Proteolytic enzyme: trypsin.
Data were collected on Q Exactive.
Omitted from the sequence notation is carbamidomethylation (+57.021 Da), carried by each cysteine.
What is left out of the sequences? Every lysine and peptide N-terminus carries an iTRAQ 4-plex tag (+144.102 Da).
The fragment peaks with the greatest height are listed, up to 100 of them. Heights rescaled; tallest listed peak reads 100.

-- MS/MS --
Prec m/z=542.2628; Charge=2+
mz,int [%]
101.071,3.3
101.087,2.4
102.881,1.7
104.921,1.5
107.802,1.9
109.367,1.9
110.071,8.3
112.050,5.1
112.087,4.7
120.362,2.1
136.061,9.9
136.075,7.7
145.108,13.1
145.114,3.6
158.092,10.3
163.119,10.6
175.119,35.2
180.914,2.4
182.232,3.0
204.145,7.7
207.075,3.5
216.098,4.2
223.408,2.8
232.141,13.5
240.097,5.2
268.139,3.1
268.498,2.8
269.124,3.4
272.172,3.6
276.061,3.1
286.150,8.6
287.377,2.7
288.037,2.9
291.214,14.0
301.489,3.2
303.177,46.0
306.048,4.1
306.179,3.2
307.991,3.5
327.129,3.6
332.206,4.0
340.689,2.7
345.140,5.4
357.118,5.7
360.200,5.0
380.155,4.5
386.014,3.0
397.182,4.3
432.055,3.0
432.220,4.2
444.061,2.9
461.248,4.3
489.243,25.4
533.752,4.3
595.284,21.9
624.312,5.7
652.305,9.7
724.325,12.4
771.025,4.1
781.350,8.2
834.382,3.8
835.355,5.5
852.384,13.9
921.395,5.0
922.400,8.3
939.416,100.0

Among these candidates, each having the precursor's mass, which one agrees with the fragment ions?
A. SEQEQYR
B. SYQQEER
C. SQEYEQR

Choose C, SQEYEQR. Looking at matched b and y ions, we get 5 for A, 3 for B and 11 for C.

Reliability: 99%
Fragment assignments: imm(Q) at 101.071, imm(R-NH3) at 112.087, imm(Y) at 136.075, whole tag at 145.108, y1-NH3+ at 158.092, y1+ at 175.119, a1+ at 204.145, b1+ at 232.141, y2-NH3+ at 286.150, y2+ at 303.177, a2+ at 332.206, b2+ at 360.200, y3+ at 432.220, a3+ at 461.248, b3+ at 489.243, precursor-NH3++ at 533.752, y4+ at 595.284, a4+ at 624.312, b4+ at 652.305, y5+ at 724.325, b5+ at 781.350, y6-NH3+ at 835.355, y6+ at 852.384